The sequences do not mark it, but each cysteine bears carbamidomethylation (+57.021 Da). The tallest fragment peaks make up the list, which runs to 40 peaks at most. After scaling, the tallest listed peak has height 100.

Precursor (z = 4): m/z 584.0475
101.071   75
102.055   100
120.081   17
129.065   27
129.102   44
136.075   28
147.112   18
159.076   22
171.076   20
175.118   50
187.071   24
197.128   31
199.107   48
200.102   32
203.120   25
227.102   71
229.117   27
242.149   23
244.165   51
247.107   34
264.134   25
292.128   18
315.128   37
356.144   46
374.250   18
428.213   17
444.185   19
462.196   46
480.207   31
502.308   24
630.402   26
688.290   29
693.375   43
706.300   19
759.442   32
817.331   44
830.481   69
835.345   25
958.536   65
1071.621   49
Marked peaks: 175.118 [y1 +R]; 374.250 [y3 +KA]; 502.308 [y4 +Q]; 630.402 [y5 +K]; 759.442 [y6 +E]; 830.481 [y7 +A]; 958.536 [y8 +Q]; 1071.621 [y9 +L]; 693.375 [y12++ +DAQ]; 292.128 [b2 +QY]; 480.207 [b4 +TS]; 706.300 [b6 +PE]; 835.345 [b7 +E]; 462.196 [b4-H2O]; 688.290 [b6-H2O]; 817.331 [b7-H2O]; 101.071 [a1]; 264.134 [a2]; 159.076 [internal-DA-CO]; 187.071 [internal-DA]; 199.107 [internal-PE-CO]; 200.102 [internal-AQ]; 227.102 [internal-PE]; 229.117 [internal-ID]; 242.149 [internal-QL]; 315.128 [internal-DAQ]; 356.144 [internal-PEE]; 428.213 [internal-IDAQ]; 102.055 [immonium E]; 136.075 [immonium Y]
Top candidate: QYTSPEEIDAQLQAEKQKAR
Certainty: 99%
Modifications: none; Molecular formula: C99H161N29O36; Mass error: -2.1 ppm; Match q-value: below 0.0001; Source protein: 28 kDa heat- and acid-stable phosphoprotein (PDAP1, Q13442); Position in protein: 16-35; Species: Homo sapiens

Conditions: Organism: Homo sapiens. Recorded for this sample: strain: HEK293T; material: cells, streptavidin pull-down of biotinylated proteins; treatment: biotin; dose: 500 µM biotin; time: 3 h biotin labelling; medium: DMEM with 10% fetal bovine serum. The peptides result from digestion with trypsin. Peptides were fragmented with HCD and the spectra were recorded on LTQ Orbitrap Velos.